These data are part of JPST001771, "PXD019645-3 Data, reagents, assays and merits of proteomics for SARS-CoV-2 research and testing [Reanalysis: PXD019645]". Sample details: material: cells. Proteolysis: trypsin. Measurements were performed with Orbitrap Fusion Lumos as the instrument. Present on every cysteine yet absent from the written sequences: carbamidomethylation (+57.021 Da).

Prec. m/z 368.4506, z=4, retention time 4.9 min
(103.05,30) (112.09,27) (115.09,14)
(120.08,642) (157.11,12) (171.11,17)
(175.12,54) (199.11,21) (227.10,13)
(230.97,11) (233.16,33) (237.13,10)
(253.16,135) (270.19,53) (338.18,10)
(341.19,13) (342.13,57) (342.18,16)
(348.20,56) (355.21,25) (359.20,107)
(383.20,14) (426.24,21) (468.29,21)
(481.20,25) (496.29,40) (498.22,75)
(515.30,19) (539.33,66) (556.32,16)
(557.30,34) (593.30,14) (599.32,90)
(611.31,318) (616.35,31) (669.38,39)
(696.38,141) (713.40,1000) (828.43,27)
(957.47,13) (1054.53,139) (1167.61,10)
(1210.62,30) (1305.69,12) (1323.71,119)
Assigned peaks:
y1 +R	175.12
y3 +PS	359.20
y4 +R	515.30
y5 +T	616.35
y6 +P	713.40
y7 +D	828.43
y8 +E	957.47
y9 +P	1054.53
y10 +R	1210.62
y11 +L	1323.71
y1-H2O	157.11
y3-H2O	341.19
y3-NH3	342.18
y5-NH3	599.32
y6-NH3	696.38
y6-H2O 2+	348.20
y11-H2O	1305.69
a2	233.16
int(PT-CO)	171.11
int(PT)	199.11
int(PE)	227.10
int(LR)	270.19
int(PED)	342.13
int(PTR)	355.21
int(RPE)	383.20
int(LRPE)	496.29
imm(R-NH3)	112.09
imm(F)	120.08
Match: FLRPEDPTRPSR, probability 99%
Modified residues: none; Chemical formula: C64H103N21O19; Calculated mass: 1469.7739 Da; Mass error: -0.4 ppm; Matched intensity: 77%; Cleavages seen: 10 of 11; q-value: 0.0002